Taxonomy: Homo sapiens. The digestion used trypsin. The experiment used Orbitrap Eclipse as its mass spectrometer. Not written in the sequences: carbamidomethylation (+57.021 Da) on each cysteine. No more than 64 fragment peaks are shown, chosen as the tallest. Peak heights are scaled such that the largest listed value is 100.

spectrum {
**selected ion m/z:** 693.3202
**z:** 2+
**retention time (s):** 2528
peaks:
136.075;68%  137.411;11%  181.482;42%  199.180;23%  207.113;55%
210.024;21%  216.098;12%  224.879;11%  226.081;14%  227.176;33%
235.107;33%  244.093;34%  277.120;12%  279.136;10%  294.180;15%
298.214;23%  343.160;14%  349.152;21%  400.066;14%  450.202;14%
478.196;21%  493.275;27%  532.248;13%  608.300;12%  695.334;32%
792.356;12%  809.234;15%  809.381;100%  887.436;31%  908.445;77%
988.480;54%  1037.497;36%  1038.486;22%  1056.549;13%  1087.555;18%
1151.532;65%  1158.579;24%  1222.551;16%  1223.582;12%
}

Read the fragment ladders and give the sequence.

Since the precursor at m/z 693.3202 has charge 2+, its neutral mass is 1384.626 Da.

Reading the y ions from the C-terminus, with water plus a proton (19.018) as the start:
y2 294.180: +275.162 = a gap, perhaps F + K
y? 493.275: +199.095 = a gap, perhaps A + Q
y? 608.300: +115.025 = D
y? 695.334: +87.034 = S
y? 809.381: +114.047 = N
y? 908.445: +99.064 = V
y? 1037.497: +129.052 = E
y? 1151.532: +114.035 = N
y? 1222.551: +71.019 = A
From the last y ion to the whole peptide (MH+): 163.08 = Y

b series, N-terminal residue first, counted from a proton (1.007):
b2 235.107: +234.100 = a gap, perhaps A + Y, or F + S, or H + P
b3 349.152: +114.045 = N
b4 478.196: +129.044 = E

What the steps support is YANEVNSD<199.095><275.162>; they leave the rest open.

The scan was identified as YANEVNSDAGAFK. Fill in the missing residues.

199.095 = AGA (calculated 199.096)
275.162 = FK (calculated 275.163)
Peptide mass: 1384.626 Da (calculated).

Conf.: 0.99
Annotated peaks:
y8	809.381
y9	908.445
imm. Y	136.075
y11	1151.532
a2	207.113
y10	1037.497
internal NE	244.093
b2	235.107
y7	695.334
y5	493.275
b4	478.196
b3	349.152
y12	1222.551
y2	294.180
internal NE-H2O	226.081
internal NEV	343.160
internal NE-CO	216.098
y6	608.300
y8-NH3	792.356
Apparently also in the isolation window: LLAVTGEQAQQAR (2+), giving b2 227.176, b3 298.214, y8 887.436, y9 988.480, y11 1158.579